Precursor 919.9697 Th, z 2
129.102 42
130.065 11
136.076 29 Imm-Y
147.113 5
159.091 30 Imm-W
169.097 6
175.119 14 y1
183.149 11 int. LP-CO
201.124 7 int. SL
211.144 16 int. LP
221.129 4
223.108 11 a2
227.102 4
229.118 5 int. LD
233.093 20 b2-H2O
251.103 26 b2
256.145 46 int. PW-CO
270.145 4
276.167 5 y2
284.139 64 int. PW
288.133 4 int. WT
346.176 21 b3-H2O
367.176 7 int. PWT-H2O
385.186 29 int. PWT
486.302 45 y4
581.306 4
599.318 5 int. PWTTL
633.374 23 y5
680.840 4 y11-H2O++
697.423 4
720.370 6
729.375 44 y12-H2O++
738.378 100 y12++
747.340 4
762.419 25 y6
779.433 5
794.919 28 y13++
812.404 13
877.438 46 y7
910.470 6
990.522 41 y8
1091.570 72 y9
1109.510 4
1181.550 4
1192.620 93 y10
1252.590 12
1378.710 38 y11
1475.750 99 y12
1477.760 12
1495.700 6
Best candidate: YSLPWTTLDEFPLTR (almost certain, 99%)
Molecular formula: C87H127N19O25
Calculated mass: 1837.9251 Da
Mass error: -0.1 ppm
Cleavages seen: 12 of 14
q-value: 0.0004
Protein: Voltage-gated potassium channel regulatory subunit KCNG1 (Kcng1, A2BDX4)
Protein positions: 74-88
Taxon: Mus musculus

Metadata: The sample was sourced from Mus musculus. Experimental condition: material: brain. Digestion of the proteins employed trypsin. Note that the instrument was Q Exactive.